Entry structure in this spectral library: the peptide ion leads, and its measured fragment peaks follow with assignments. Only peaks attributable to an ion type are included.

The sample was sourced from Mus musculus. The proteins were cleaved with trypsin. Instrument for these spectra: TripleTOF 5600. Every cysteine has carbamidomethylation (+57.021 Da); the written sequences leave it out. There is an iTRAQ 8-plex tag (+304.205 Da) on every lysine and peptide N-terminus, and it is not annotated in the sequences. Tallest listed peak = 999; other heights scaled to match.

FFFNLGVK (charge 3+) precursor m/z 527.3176
  1030.559	94 <b6+>
  1013.534	117 <b6-NH3+>
  860.457	557 <b4+>
  832.459	117 <a4+>
  746.404	271 <b3+>
  718.429	104 <a3+>
  607.402	613 <y3+>
  599.341	802 <b2+>
  571.356	317 <a2+>
  550.380	258 <y2+>
  452.277	999 <b1+>
  451.316	747 <y1+>
  424.283	262 <a1+>
Reliability: 0.99

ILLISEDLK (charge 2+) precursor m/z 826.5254
  1652.039	999 <parent+>
  1234.755	180 <y8+>
  1201.715	31 <b8+>
  1121.669	63 <y7+>
  1088.640	91 <b7+>
  1008.589	92 <y6+>
  973.625	28 <b6+>
  895.512	116 <y5+>
  817.519	33 <parent-H2O++>
  757.543	87 <b4+>
  679.423	32 <y3+>
  644.460	130 <b3+>
  616.474	58 <a3+>
  564.401	173 <y2+>
  531.385	102 <b2+>
  451.325	77 <y1+>
  418.294	271 <b1+>
  390.297	77 <a1+>
  305.213	109 <intact tag>
Reliability: 0.99

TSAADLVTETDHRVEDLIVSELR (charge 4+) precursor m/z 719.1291
  1681.878	126 <y14+>
  1465.821	542 <y12+>
  1172.645	201 <y10+>
  956.480	191 <y16++>
  944.539	126 <y8+>
  905.964	115 <y15++>
  863.479	315 <b6+>
  829.505	359 <y7+>
  750.391	999 <b5+>
  635.372	171 <b4+>
  603.340	225 <y5+>
  564.330	216 <b3+>
  561.295	115 <y14+++>
  504.279	158 <y4+>
  493.288	201 <b2+>
  475.275	168 <b2-H2O+>
  406.254	205 <b1+>
  288.204	283 <y2+>
  201.125	113 <int(VT)>
  175.119	331 <y1+>
  158.092	112 <y1-NH3+>
  110.071	112 <immonium H>
Reliability: 0.99

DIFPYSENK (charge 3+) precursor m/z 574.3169
  944.495	59 <y5+>
  781.436	122 <y4+>
  764.415	24 <y4-NH3+>
  694.398	43 <y3+>
  680.393	409 <b3+>
  662.383	23 <b3-H2O+>
  652.398	139 <a3+>
  565.362	77 <y2+>
  548.332	32 <y2-NH3+>
  533.324	462 <b2+>
  521.280	28 <y6++>
  505.327	92 <a2+>
  451.317	192 <y1+>
  420.238	999 <b1+>
  348.156	37 <int(PYS)>
  330.144	69 <int(PYS-H2O)>
  305.213	68 <intact tag>
  261.123	47 <int(PY)>
  233.126	167 <int(PY-CO)>
  217.082	22 <int(SE)>
  136.075	75 <immonium Y>
Reliability: 0.99

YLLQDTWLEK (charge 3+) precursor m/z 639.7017
  1038.573	254 <b6+>
  937.526	466 <b5+>
  879.524	161 <y4+>
  822.491	232 <b4+>
  694.451	313 <b3+>
  693.453	185 <y3+>
  666.449	127 <a3+>
  581.356	858 <b2+>
  580.363	945 <y2+>
  562.344	242 <y2-H2O+>
  553.364	242 <a2+>
  468.273	999 <b1+>
  451.312	861 <y1+>
  440.282	328 <a1+>
  244.091	176 <int(QD)>
  159.090	802 <immonium W>
  136.076	173 <immonium Y>
Reliability: 0.99